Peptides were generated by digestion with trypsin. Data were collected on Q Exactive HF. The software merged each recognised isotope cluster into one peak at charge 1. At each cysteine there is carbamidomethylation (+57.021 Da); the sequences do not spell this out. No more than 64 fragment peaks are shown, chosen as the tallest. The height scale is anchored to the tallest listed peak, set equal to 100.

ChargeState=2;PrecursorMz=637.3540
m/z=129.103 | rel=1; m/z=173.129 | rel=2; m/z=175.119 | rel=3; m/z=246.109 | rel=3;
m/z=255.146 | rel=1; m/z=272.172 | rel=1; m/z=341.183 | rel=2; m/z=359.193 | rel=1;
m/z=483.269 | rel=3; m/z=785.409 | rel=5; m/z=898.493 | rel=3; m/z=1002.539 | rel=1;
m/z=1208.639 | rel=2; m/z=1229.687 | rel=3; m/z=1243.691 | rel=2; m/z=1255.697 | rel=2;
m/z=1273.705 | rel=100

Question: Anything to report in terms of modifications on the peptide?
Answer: No, none to report.

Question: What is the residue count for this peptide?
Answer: Residues: 11.

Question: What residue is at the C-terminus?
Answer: It is arginine (R).

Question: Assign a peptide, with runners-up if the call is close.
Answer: SGTLLYRPNPR
Estimated confidence: 99%

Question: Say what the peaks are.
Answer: 175.12 is y1; 272.17 is y2; 483.27 is y4; 246.11 is b3; 359.19 is b4; 1002.54 is b9; 255.15 is y2-17; 785.41 is y6-17; 898.49 is y7-17; 341.18 is b4-18; 1273.71 is p

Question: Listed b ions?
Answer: b3, b4 and b9.

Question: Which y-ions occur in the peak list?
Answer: y1, y2 and y4.

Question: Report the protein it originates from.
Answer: arginyltransferase (SMACR_12593, A0A8S8ZGI7), residues 71 to 81.